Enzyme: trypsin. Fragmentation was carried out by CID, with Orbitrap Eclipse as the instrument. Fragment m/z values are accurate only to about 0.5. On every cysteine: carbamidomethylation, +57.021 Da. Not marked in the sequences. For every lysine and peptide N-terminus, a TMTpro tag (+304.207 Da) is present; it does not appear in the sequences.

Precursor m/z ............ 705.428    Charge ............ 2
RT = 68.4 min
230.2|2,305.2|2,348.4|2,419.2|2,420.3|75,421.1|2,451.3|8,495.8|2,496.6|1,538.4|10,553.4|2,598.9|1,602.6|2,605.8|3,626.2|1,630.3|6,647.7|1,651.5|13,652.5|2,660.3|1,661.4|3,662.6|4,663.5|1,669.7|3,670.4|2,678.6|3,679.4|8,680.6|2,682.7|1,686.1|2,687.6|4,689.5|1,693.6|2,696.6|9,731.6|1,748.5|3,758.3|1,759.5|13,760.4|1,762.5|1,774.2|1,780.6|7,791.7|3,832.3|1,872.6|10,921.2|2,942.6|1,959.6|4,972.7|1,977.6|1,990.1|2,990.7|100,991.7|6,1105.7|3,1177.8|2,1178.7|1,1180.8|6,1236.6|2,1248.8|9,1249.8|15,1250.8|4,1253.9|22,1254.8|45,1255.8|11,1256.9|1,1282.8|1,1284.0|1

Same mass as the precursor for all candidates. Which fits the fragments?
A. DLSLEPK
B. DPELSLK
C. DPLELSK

DPLELSK, candidate C. b and y ions matched: 5 for A, 7 for B and 11 for C.

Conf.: 90%
Fragment assignments: {"y1": 451.3, "y2": 538.4, "y3": 651.5, "y4": 780.6, "y6": 990.7, "b1": 420.3, "b3": 630.3, "b4": 759.5, "b5": 872.6, "b6": 959.6, "precursor-18(2+)": 696.6, "y3+i": 652.5, "b4+i": 760.4, "y6+i": 991.7}